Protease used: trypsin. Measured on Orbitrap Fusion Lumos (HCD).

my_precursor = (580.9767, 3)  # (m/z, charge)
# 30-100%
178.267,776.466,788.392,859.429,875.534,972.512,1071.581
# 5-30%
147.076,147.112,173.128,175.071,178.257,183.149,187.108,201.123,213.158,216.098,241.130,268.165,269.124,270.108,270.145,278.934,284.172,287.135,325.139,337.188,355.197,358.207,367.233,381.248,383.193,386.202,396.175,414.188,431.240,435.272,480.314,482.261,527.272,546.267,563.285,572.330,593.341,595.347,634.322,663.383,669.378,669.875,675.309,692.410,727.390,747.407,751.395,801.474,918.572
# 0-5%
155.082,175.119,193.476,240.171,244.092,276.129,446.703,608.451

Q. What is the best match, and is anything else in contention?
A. SSLDGPIVLAIEDFHK 0.99

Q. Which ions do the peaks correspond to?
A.
147.076 a2
147.112 y1
175.071 b2
268.165 int(GPI)
270.108 int(DGP)
270.145 b3-H2O
284.172 y2
367.233 int(GPIV)
383.193 int(LDGP)
431.240 y3
546.267 y4
669.875 y12^2+
675.309 y5
727.390 y13^2+
751.395 b8-H2O
788.392 y6
859.429 y7
972.512 y8
1071.581 y9
Apparently also in the isolation window: GGTAVILDIFR, charge 2, m/z 581.33; its peaks: y1 175.119, b3 216.098, b4 287.135, b5 386.202, y3 435.272, y5 663.383, y6 776.466, y7 875.534